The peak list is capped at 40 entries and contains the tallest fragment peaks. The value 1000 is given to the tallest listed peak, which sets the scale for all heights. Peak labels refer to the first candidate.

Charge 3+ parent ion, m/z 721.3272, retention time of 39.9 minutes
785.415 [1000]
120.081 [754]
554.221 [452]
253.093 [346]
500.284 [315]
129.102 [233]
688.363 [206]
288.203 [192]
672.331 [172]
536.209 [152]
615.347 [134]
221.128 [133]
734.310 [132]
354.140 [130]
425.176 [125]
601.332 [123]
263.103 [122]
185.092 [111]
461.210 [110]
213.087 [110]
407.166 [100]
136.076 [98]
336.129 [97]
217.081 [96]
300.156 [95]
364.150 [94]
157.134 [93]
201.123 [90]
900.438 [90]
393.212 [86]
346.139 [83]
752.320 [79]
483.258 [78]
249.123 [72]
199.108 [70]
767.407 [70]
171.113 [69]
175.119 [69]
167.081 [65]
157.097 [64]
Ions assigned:
  288.20 y2
  500.28 y4
  601.33 y5
  688.36 y6
  785.42 y7
  393.21 y7++
  900.44 y8
  253.09 b2
  354.14 b3
  425.18 b4
  554.22 b5
  752.32 b7
  483.26 y4-NH3
  767.41 y7-H2O
  336.13 b3-H2O
  407.17 b4-H2O
  536.21 b5-H2O
  734.31 b7-H2O
  157.10 internal PS-CO
  167.08 internal PS-H2O
  171.11 internal PT-CO
  185.09 internal PS
  199.11 internal PT
  213.09 internal DP
  217.08 internal DT
  221.13 internal TF-CO
  249.12 internal TF
  263.10 internal FD
  346.14 internal TFD-H2O
  364.15 internal TFD
  120.08 imm F
Possible sequences:
#1 DHTAEPTFDTFDPSTPDRL, 0.99
Modified residues: none
Monoisotopic mass: 2160.9600 Da
Precursor mass error: -0.1 ppm
Measured neutral mass: 2160.960 Da
Peptide ends: one end was not made by the enzyme

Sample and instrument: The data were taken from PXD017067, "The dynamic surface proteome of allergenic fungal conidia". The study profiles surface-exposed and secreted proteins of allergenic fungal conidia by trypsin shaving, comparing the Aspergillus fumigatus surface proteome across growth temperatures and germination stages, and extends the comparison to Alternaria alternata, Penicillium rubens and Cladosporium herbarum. Experimental condition: organism: Alternaria alternata; material: resting conidia. The digesting enzyme was trypsin. The mass spectrometer used for acquisition was Q Exactive.